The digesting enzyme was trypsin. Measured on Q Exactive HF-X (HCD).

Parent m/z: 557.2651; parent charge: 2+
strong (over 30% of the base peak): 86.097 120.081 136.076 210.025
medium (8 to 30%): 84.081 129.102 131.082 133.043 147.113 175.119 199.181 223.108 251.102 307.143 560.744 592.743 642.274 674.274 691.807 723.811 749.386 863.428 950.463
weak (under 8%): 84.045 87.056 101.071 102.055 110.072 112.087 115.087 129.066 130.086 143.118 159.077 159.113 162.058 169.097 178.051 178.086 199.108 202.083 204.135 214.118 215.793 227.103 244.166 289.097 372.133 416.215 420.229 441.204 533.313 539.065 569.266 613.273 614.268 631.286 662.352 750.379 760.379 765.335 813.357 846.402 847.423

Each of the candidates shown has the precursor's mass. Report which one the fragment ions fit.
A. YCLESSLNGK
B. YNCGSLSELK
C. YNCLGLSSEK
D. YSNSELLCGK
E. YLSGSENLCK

(D)
Count of matched b and y ions: 3 for A, 2 for B, 2 for C, 10 for D and 2 for E.

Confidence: 99%
Peak identities:
Imm-Y: 136.076
Imm-L/I: 86.097
y1-18: 129.102
a2: 223.108
Imm-K-17: 84.081
y9: 950.463
y3: 307.143
y8: 863.428
b2: 251.102
y1: 147.113
y7: 749.386
Imm-N: 87.056
y2: 204.135
y4: 420.229
Imm-E-18: 84.045
y5: 533.313
y1-17: 130.086
Imm-E: 102.055
y8-17: 846.402
y6: 662.352